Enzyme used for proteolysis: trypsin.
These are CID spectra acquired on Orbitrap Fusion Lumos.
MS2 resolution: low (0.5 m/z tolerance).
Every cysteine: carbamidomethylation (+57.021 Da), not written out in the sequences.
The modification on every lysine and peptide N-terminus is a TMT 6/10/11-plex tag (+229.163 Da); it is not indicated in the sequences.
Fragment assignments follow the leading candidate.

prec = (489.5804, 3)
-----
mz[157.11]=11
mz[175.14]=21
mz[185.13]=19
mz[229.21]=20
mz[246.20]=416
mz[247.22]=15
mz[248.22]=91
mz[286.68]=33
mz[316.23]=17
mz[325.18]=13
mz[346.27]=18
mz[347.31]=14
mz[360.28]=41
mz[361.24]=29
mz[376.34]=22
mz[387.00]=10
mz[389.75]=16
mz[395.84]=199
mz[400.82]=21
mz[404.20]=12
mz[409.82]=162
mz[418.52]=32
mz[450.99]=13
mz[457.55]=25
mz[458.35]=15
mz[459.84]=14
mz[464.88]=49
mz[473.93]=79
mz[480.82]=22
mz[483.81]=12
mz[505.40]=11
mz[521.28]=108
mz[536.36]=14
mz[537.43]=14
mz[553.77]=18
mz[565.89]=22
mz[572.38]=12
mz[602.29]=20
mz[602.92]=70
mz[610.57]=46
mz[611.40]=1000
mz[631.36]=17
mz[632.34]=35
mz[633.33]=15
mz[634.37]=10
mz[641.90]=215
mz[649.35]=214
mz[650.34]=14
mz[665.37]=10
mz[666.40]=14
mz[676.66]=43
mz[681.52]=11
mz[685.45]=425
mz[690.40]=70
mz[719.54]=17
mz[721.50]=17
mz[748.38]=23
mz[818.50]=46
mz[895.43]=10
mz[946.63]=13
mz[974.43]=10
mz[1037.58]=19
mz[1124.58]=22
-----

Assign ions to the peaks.
175.14,y1 +R
246.20,y2 +A
521.28,y4 +CD
649.35,y5 +Q
748.38,y6 +V
895.43,y7 +F
286.68,b4++
360.28,b5++ +F
818.50,b6 +V
409.82,b6++
473.93,b7++ +Q
611.40,b9++ +CD
229.21,y2-NH3
632.34,y5-NH3
400.82,b6-H2O++
464.88,b7-H2O++
633.33,y5-NH3 13C
650.34,y5 13C

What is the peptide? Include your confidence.
- PSGTFVQCDAR | firm

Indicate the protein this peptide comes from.
Proteasome subunit alpha type-5 (PSMA5, P28066), residues 158 to 168.